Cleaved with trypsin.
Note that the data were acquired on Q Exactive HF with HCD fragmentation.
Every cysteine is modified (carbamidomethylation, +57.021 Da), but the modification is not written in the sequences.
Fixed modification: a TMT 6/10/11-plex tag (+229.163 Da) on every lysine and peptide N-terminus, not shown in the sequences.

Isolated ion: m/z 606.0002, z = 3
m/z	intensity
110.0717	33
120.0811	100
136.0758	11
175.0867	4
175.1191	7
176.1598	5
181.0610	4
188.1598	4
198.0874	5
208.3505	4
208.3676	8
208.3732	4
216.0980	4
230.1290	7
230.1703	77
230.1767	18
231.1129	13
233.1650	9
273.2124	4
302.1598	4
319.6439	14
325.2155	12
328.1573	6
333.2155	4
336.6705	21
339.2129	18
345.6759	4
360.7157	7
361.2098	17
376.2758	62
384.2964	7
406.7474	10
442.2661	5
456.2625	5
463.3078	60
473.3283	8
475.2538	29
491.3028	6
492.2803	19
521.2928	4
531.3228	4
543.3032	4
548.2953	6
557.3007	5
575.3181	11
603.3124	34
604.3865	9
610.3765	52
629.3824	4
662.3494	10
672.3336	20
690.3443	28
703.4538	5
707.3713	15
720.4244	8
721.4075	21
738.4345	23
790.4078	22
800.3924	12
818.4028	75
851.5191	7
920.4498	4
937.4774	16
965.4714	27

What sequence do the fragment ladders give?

Taking the precursor at m/z 606.0002 with its charge of 3+, we get a neutral mass of 1814.979 Da.

y series | from C-terminus | start H2O + H+ (19.018):
y1 376.2758: +357.2580 = K(+229.16)
y2 463.3078: +87.0320 = S
y3 610.3765: +147.0687 = F
y4 738.4345: +128.0580 = Q
y5 851.5191: +113.0846 = L/I
Mass difference, last y ion to MH+: 964.47 = a stretch of undetermined residues

With a proton (1.007) as the starting point, the b ladder from the N-terminus reads:
b1 361.2098: +360.2025 = M with the terminal +229.16
b2 475.2538: +114.0440 = N
b3 603.3124: +128.0586 = Q
b4 690.3443: +87.0319 = S
b5 818.4028: +128.0585 = Q
b6 965.4714: +147.0686 = F

The matched peptide is MNQSQFIQFSK, calculated mass 1814.975 Da. Caveat: nothing in these steps tells L from I.

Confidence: firm
Matched peaks:
imm. F: 120.08
cleaved tag: 230.17
b5: 818.40
y1: 376.28
y2: 463.31
y3: 610.38
b3: 603.31
b2: 475.25
b4: 690.34
b6: 965.47
y4: 738.43
a5: 790.41
y4-NH3: 721.41
b4-H2O: 672.33
b1: 361.21
a6: 937.48
b5-H2O: 800.39
a3: 575.32
a4: 662.35
y4-H2O: 720.42
y4-H2O^2: 360.72
y5: 851.52
internal-QS-H2O: 198.09
internal-QS: 216.10
a1: 333.22